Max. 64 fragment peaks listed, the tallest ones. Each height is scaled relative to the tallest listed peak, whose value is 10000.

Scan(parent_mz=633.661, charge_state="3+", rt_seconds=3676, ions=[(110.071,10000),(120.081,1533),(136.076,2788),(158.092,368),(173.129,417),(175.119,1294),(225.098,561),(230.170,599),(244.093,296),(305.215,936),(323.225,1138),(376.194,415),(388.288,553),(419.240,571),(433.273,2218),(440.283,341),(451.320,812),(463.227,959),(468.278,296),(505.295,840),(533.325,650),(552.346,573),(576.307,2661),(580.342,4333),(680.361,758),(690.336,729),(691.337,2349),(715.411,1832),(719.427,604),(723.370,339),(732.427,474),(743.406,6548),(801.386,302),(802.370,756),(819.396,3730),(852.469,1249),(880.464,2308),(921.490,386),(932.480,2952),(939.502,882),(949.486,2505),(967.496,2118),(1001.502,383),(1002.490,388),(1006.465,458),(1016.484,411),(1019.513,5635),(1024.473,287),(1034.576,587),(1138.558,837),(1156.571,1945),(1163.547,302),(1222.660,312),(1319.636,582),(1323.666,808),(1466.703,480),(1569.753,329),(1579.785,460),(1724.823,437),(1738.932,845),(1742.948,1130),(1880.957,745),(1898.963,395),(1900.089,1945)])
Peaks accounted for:
175.12,y1
376.19,y4
463.23,y5
576.31,y6
691.34,y7
819.40,y8
932.48,y9
1019.51,y10
1156.57,y11
1319.64,y12
1466.70,y13
433.27,b1
580.34,b2
743.41,b3
880.46,b4
967.50,b5
1323.67,b8
158.09,y1-NH3
801.39,y8-H2O
802.37,y8-NH3
1001.50,y10-H2O
1002.49,y10-NH3
1138.56,y11-H2O
949.49,b5-H2O
552.35,a2
715.41,a3
852.47,a4
939.50,a5
1898.96,p
225.10,internal HS
244.09,internal QD
110.07,imm H
120.08,imm F
136.08,imm Y
305.22,cleaved tag
Best hit: (+304.21)-QFYHSIQDLSGGSR (confidence 99%)
Molecular formula: C77[13C]7H128N22[15N]2O26
Monoisotopic mass: 1897.9607 Da
Share of listed intensity explained: 79%
Bonds covered: 11 of 13
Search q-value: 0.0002
Species: Rattus norvegicus

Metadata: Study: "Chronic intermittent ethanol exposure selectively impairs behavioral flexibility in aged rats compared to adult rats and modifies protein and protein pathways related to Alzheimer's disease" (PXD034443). Biological source: Rattus norvegicus. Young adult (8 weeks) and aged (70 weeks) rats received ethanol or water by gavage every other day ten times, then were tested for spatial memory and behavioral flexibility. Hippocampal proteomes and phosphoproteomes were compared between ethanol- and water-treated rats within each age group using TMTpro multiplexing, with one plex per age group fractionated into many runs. The digesting enzyme was trypsin. The peptides were measured on Q Exactive HF.